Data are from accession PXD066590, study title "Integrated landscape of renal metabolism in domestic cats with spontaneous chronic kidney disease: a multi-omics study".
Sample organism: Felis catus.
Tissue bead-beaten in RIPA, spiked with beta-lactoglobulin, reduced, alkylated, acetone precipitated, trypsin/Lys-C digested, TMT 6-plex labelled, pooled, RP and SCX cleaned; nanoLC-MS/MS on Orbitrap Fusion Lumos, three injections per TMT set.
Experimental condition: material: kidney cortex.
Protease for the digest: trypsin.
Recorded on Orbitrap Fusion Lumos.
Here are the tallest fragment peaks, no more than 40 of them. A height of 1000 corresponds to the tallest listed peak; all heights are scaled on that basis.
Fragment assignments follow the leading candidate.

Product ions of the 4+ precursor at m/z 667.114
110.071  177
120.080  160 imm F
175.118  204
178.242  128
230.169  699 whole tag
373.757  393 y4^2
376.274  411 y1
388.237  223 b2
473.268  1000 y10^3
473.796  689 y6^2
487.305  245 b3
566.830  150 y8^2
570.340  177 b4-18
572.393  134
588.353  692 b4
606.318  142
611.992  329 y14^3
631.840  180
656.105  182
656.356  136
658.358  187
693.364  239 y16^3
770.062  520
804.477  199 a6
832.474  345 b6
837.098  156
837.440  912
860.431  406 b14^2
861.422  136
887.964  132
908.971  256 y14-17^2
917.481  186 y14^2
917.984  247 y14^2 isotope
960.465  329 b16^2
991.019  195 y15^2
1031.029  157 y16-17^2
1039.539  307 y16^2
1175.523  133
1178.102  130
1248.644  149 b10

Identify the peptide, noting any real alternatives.
(+229.16)-GTVTPFPGFDERADAETLRK(+229.16)
Match probability: 0.99

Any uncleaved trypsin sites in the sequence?
It contains 2, located after R12 and R19.

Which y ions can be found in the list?
y1, y4, y6, y8, y10, y14, y15 and y16.

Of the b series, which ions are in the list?
b2, b3, b4, b6, b10, b14 and b16.

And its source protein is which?
Annexin (ANXA5, A0ABI7XV86), residues 9 to 28.